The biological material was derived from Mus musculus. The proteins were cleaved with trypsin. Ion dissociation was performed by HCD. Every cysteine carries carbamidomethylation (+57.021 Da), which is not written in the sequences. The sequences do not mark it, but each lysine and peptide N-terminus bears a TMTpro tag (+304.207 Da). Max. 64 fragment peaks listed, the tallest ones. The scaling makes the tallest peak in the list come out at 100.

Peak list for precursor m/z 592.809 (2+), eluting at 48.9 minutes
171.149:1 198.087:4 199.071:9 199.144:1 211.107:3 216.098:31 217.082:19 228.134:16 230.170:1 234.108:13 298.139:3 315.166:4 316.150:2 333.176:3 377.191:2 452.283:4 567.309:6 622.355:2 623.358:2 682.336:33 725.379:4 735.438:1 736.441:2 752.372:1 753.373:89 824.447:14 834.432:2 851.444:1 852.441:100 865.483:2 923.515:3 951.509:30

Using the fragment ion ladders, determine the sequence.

Precursor m/z 592.809 at 2+ works out to 1183.603 Da neutral mass.

b series, read from the N-terminus, starting from a proton (1.007):
b1 452.283: +451.276 = F with the terminal +304.21
b2 567.309: +115.026 = D
b3 682.336: +115.027 = D
b4 753.373: +71.037 = A
b5 852.441: +99.068 = V
b6 951.509: +99.068 = V
Between the last b ion and the whole peptide (MH+ - H2O): 215.09 = possibly N + T, or Q + S

The steps fix FDDAVV[215.09], where a mass stands for residues that they leave open.

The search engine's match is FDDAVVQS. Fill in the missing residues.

215.09 Da is QS, whose residues add up to 215.091.
Peptide mass: 1183.605 Da (calculated).

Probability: 0.99
Peaks accounted for: int(VV-CO) (171.149), int(VV) (199.144), y2-H2O (216.098), y2-NH3 (217.082), int(VQ) (228.134), y2 (234.108), y3-H2O (315.166), y3-NH3 (316.150), y3 (333.176), b1 (452.283), b2 (567.309), b3 (682.336), a4 (725.379), b4 (753.373), a5 (824.447), b5-H2O (834.432), b5 (852.441), a6 (923.515), b6 (951.509)